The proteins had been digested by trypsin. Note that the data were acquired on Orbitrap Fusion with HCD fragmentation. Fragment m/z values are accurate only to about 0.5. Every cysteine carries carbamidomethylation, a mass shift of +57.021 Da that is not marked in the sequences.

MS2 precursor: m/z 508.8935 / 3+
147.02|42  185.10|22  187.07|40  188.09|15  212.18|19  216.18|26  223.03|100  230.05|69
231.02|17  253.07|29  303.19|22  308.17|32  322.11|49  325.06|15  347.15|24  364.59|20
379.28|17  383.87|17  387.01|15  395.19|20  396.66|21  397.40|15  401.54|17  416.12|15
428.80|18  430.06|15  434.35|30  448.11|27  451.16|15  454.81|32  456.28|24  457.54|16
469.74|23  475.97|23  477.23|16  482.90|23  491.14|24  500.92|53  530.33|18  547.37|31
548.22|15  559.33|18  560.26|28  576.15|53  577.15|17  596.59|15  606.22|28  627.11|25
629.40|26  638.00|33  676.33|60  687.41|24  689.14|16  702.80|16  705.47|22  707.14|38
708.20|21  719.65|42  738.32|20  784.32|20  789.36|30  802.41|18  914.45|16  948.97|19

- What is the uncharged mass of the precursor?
  Subtract 1.00728 from the m/z and multiply the result by 3: 1523.659 Da.

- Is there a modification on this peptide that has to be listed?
  Yes, list oxidation on M6.

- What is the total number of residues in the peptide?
  The peptide is 13 residues long.

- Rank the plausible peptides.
  SYDHGM[Oxidation]LEQTAEK
ID confidence: 0.99
Close rivals: none close

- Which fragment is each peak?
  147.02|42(y1)  185.10|22(unknown)  187.07|40(unknown)  188.09|15(unknown)  212.18|19(unknown)  216.18|26(unknown)  223.03|100(a2)  230.05|69(unknown)
231.02|17(unknown)  253.07|29(unknown)  303.19|22(unknown)  308.17|32(unknown)  322.11|49(unknown)  325.06|15(unknown)  347.15|24(y3)  364.59|20(unknown)
379.28|17(unknown)  383.87|17(unknown)  387.01|15(unknown)  395.19|20(unknown)  396.66|21(unknown)  397.40|15(unknown)  401.54|17(unknown)  416.12|15(unknown)
428.80|18(unknown)  430.06|15(unknown)  434.35|30(unknown)  448.11|27(y4)  451.16|15(unknown)  454.81|32(unknown)  456.28|24(unknown)  457.54|16(unknown)
469.74|23(unknown)  475.97|23(unknown)  477.23|16(unknown)  482.90|23(unknown)  491.14|24(unknown)  500.92|53(unknown)  530.33|18(unknown)  547.37|31(unknown)
548.22|15(unknown)  559.33|18(unknown)  560.26|28(b5)  576.15|53(y5)  577.15|17(y5 13C)  596.59|15(unknown)  606.22|28(unknown)  627.11|25(unknown)
629.40|26(unknown)  638.00|33(y11++)  676.33|60(unknown)  687.41|24(unknown)  689.14|16(b6-H2O)  702.80|16(unknown)  705.47|22(unknown)  707.14|38(b6)
708.20|21(b6 13C)  719.65|42(y12++)  738.32|20(unknown)  784.32|20(unknown)  789.36|30(unknown)  802.41|18(unknown)  914.45|16(unknown)  948.97|19(unknown)